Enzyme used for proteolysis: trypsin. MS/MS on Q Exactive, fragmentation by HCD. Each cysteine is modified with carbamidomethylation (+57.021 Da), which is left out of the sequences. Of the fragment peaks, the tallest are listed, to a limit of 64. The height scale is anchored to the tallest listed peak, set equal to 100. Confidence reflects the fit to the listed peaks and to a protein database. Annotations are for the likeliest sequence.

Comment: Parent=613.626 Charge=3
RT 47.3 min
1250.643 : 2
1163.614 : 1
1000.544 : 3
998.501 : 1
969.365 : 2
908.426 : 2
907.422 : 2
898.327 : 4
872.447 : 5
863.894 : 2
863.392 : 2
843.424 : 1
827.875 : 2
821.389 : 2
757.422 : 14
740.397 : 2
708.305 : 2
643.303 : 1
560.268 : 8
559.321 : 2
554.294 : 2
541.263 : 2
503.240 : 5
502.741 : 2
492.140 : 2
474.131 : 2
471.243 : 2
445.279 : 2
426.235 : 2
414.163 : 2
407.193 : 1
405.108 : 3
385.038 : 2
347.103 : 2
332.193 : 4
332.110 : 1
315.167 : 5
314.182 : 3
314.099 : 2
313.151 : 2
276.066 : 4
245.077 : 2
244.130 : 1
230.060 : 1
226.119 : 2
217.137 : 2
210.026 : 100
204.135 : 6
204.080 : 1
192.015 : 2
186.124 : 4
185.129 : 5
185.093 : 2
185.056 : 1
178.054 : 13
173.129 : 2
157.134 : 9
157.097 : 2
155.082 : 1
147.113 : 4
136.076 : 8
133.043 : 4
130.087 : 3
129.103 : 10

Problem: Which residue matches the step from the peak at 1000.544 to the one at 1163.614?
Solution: They sit 163.070 apart, and that matches tyrosine (Y) (residue mass 163.063).

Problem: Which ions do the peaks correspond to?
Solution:
| m/z | ion |
|---|---|
| 129.103 | y1-H2O |
| 130.087 | y1-NH3 |
| 133.043 | immonium C(cam) |
| 136.076 | immonium Y |
| 147.113 | y1 |
| 157.134 | a2 |
| 185.129 | b2 |
| 186.124 | y2-H2O |
| 204.135 | y2 |
| 313.151 | internal-PTN |
| 314.099 | internal-DES-H2O |
| 314.182 | y3-H2O |
| 315.167 | y3-NH3 |
| 332.110 | internal-DES |
| 332.193 | y3 |
| 347.103 | internal-ACD |
| 405.108 | internal-CDE |
| 407.193 | internal-YKD |
| 426.235 | internal-PTNL |
| 445.279 | y4 |
| 492.140 | internal-CDES |
| 554.294 | internal-PTNLQ |
| 559.321 | y5 |
| 740.397 | y7-NH3 |
| 757.422 | y7 |
| 827.875 | y14++ |
| 863.392 | y15++ |
| 863.894 | y15++ isotope |
| 872.447 | y8 |
| 1000.544 | y9 |
| 1163.614 | y10 |
| 1250.643 | y11 |

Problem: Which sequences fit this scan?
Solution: IACDESYKDPTNLQGK
Chance of being right: 99%

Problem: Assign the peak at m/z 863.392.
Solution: What appears at m/z 863.392 is y15++, namely the last 15 residues (ACDESYKDPTNLQGK), charge 2+.

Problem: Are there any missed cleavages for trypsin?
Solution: 1; cleavage was missed after K8.

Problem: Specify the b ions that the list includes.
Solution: b2.